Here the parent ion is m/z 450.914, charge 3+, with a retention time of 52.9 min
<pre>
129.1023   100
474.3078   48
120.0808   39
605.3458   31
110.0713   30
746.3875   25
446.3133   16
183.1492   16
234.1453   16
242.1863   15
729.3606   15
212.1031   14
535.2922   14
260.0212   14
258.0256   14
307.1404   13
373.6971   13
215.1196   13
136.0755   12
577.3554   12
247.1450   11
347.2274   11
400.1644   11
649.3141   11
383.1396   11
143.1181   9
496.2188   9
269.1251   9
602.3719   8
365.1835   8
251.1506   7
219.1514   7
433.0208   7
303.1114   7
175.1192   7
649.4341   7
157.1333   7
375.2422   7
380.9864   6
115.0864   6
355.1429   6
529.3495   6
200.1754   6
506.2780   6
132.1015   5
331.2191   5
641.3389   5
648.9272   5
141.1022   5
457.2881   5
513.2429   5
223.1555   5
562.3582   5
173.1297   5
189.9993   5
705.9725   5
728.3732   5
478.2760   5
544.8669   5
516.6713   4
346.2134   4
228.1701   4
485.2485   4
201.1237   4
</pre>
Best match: KVFVMPNGMLKS
Match confidence: near certain
Monoisotopic mass: 1349.7199 Da; Bonds covered: 8 of 11; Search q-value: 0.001; Protein's organism: Homo sapiens; Measured neutral mass: 1349.720 Da; Order not shown by the fragments: K1-V2, P6-N7, K11-S12
Peak annotations: {"Imm-F": 120.0808, "a2": 200.1754, "b2": 228.1701, "y2": 234.1453, "int PNG": 269.1251, "int NGM": 303.1114, "int VFV": 346.2134, "y3": 347.2274, "y7-NH3^2": 365.1835, "y7^2": 373.6971, "b3": 375.2422, "int MPNG": 400.1644, "a4": 446.3133, "b4-NH3": 457.2881, "b4": 474.3078, "y4": 478.2760, "y5": 535.2922, "a5": 577.3554, "b5": 605.3458, "y7-H2O": 728.3732, "y7-NH3": 729.3606, "y7": 746.3875}

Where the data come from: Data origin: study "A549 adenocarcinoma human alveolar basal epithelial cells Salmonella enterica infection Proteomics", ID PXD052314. Organisms in this study: Escherichia coli and Homo sapiens. Experimental condition: strain: A549; material: cells. Measurement was carried out with no protease digestion. Fragment spectra were generated by HCD and measured on Orbitrap Exploris 480.